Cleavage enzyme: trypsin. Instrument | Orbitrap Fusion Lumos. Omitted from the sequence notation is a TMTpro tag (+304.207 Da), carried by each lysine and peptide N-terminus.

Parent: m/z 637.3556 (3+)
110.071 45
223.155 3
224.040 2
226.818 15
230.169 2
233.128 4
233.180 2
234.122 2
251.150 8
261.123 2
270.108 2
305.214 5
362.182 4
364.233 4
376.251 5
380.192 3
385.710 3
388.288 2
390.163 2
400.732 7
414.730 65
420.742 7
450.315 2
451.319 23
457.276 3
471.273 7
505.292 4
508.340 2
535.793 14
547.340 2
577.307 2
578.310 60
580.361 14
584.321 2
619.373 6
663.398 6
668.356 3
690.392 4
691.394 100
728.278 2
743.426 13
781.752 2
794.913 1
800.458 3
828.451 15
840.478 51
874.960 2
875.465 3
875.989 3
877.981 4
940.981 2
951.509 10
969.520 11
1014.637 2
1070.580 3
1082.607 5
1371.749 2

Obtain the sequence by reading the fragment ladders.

Precursor record: m/z 637.3556 | charge 3+ | neutral mass 1909.045 Da.

y series, C-terminal residue first, counted from water plus a proton (19.018):
y1 451.319: +432.301 = K(+304.21)
y2 580.361: +129.042 = E
y3 743.426: +163.065 = Y
y4 840.478: +97.052 = P
y5 969.520: +129.042 = E
y6 1082.607: +113.087 = L/I
Subtracting the last y ion from MH+: 827.45 = an unresolved gap

b ladder from the N-terminus, baseline proton = 1.007:
b1 376.251: +375.244 = A with the terminal +304.21
b3 578.310: +202.059 = a gap that may be A + M, or C + V, or D + S (this step gives no order)
b4 691.394: +113.084 = L/I
b5 828.451: +137.057 = H
b7 1070.580: +242.129 = a gap that may be E + L/I (this step gives no order)

So far the sequence reads A<202.059>LHLEPYEK, with masses in place of the unread parts. Any L could be I.

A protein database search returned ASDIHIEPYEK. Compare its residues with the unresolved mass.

- SD: calculated 202.059, observed 202.059
Peptide mass: 1909.044 Da (calculated).

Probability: 0.99
Ions assigned:
110.07  imm H
223.16  int. IH-CO
233.13  int. PY-CO
251.15  int. IH
261.12  int. PY
305.21  tag ion
362.18  int. HIE-H2O
364.23  int. IHI
376.25  b1
380.19  int. HIE
390.16  int. EPY
414.73  b5^2
420.74  y4^2
451.32  y1
471.27  b6^2
535.79  b7^2
578.31  b3
580.36  y2
584.32  b8^2
663.40  a4
691.39  b4
743.43  y3
800.46  a5
828.45  b5
840.48  y4
951.51  y5-H2O
969.52  y5
1070.58  b7
1082.61  y6